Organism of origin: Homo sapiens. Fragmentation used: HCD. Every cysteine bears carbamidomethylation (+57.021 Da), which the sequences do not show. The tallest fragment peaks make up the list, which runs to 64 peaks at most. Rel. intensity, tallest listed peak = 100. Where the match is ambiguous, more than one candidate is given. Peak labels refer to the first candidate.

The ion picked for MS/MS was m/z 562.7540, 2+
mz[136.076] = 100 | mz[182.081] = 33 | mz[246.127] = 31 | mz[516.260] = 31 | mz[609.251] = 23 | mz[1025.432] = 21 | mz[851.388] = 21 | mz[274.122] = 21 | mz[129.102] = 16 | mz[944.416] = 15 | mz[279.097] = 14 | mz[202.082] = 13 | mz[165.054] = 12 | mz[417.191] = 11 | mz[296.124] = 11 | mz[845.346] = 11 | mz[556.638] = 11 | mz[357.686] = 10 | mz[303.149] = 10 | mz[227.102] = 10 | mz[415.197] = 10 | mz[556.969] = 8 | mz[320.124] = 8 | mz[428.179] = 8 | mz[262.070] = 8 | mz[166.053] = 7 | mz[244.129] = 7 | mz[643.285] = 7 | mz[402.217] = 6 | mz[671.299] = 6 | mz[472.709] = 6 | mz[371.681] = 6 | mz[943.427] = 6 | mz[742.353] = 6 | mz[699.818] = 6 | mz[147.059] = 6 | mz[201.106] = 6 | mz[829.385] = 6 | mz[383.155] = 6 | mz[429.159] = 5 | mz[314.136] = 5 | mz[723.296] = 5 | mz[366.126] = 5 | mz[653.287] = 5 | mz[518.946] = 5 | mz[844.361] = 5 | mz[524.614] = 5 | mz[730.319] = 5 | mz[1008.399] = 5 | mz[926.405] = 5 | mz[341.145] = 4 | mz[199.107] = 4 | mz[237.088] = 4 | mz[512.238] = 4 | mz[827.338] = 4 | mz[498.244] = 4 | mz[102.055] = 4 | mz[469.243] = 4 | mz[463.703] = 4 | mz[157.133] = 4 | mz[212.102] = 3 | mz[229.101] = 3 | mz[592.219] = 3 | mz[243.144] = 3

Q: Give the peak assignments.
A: {"182.081": "y1", "296.124": "y2", "383.155": "y3", "609.251": "y5", "723.296": "y6", "851.388": "y7", "274.122": "b2", "402.217": "b3", "516.260": "b4", "742.353": "b6", "371.681": "b6²⁺", "829.385": "b7", "415.197": "b7²⁺", "943.427": "b8", "279.097": "y2-NH3", "366.126": "y3-NH3", "592.219": "y5-NH3", "417.191": "y7-H2O²⁺", "498.244": "b4-H2O", "926.405": "b8-NH3", "463.703": "b8-NH3²⁺", "246.127": "a2", "199.107": "int PE-CO", "202.082": "int SN", "212.102": "int NP", "227.102": "int PE", "243.144": "int KN", "314.136": "int PES", "341.145": "int NPE", "428.179": "int NPES", "469.243": "int KNPE", "102.055": "immonium E", "136.076": "immonium Y"}

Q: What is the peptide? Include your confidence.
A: ICKNPESNY (high)

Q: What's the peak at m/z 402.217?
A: Peak at m/z 402.217, assigned b3: the first 3 residues (ICK), charge 1+.